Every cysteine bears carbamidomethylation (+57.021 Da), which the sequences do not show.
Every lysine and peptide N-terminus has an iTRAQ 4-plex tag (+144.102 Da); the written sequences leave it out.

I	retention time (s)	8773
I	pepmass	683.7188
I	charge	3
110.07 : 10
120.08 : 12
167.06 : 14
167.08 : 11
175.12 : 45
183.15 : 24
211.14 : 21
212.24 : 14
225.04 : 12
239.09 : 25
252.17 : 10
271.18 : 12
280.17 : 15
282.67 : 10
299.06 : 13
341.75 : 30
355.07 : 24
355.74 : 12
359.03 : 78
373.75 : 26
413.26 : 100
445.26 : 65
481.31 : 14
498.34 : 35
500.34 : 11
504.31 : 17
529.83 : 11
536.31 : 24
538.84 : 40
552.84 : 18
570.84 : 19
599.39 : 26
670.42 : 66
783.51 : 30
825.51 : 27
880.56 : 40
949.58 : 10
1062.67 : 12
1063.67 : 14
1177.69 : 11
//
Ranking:
- KM(ox)PLDLS(ph)PLATPIIR	99%
Theoretical neutral mass: 2048.1349 Da
Matched intensity: 45%
Cleavages seen: 8 of 14
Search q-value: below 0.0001
Observed mass: 2048.135 Da
Order not fixed by the main ion series: K1-M2, P3-D5, L6-S7, P12-I14
Fragment assignments: 670.42 = y6; 445.26 = b5++; 175.12 = y1; 880.56 = y8; 498.34 = y4; 783.51 = y7; 825.51 = b5-CH4SO; 599.39 = y5; 536.31 = b7-H3PO4++; 1063.67 = y10-H3PO4 13C; 481.31 = y4-NH3; 1062.67 = y10-H3PO4; 271.18 = y2-NH3; 500.34 = b2-CH4SO; 1177.69 = y11-H3PO4; 282.67 = b2++; 949.58 = y9-H3PO4

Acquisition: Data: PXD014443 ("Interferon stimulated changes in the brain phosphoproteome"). Sample: Mus musculus. Sample details: material: primary astrocytes; extract: singly phosphorylated peptides; fraction: 2. Digestion protease: trypsin. Spectra from Q Exactive.